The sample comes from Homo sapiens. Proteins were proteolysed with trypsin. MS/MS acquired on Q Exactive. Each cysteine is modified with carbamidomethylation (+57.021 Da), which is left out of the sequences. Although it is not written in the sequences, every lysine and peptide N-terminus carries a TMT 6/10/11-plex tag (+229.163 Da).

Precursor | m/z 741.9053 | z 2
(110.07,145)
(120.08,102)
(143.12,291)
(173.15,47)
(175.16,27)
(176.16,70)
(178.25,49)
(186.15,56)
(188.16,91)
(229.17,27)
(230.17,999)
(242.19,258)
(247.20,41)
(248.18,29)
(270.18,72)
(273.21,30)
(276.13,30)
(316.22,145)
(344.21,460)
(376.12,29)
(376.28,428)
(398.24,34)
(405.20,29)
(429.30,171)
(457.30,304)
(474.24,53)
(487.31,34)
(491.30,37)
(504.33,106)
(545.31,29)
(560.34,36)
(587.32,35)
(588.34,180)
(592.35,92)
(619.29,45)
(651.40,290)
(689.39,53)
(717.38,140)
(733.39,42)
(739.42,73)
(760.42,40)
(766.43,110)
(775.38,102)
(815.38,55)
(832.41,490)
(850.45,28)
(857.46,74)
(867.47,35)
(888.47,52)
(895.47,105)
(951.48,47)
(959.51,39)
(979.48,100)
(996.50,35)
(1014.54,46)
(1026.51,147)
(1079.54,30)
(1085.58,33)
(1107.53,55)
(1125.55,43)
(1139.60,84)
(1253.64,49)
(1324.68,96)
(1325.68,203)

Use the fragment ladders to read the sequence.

Neutral mass 1481.796 Da (precursor m/z 741.9053, 2+).

With water plus a proton (19.018) as the starting point, the y ladder from the C-terminus reads:
y1 376.28: +357.26 = K(+229.16)
y2 504.33: +128.05 = Q
y3 651.40: +147.07 = F
y4 766.43: +115.03 = D
y5 895.47: +129.04 = E
y6 1026.51: +131.04 = M
y7 1139.60: +113.09 = L/I
Going from the last y ion to the whole peptide (MH+): 343.20 = N with the terminal +229.16

b fragments, read from the N-terminus, starting with one proton (1.007):
b1 344.21: +343.20 = N with the terminal +229.16
b2 457.30: +113.09 = L/I
b3 588.34: +131.04 = M
b4 717.38: +129.04 = E
b5 832.41: +115.03 = D
b6 979.48: +147.07 = F
b7 1107.53: +128.05 = Q
Taking water and the last b ion from MH+ leaves 357.26 = K(+229.16)

The matched peptide is NLMEDFQK, calculated mass 1481.795 Da. The mass differences alone cannot distinguish L from I.

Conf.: 99%
Annotation: immonium F = 120.08; cleaved tag = 230.17; int(FQ) = 276.13; a1 = 316.22; b1 = 344.21; int(MED) = 376.12; y1 = 376.28; a2 = 429.30; b2 = 457.30; y2-17 = 487.31; y2 = 504.33; a3 = 560.34; b3 = 588.34; y3 = 651.40; a4 = 689.39; b4 = 717.38; precursor-17(2+) = 733.39; y4 = 766.43; b5-17 = 815.38; b5 = 832.41; y5 = 895.47; a6 = 951.48; b6 = 979.48; y6 = 1026.51; a7 = 1079.54; b7 = 1107.53; y7 = 1139.60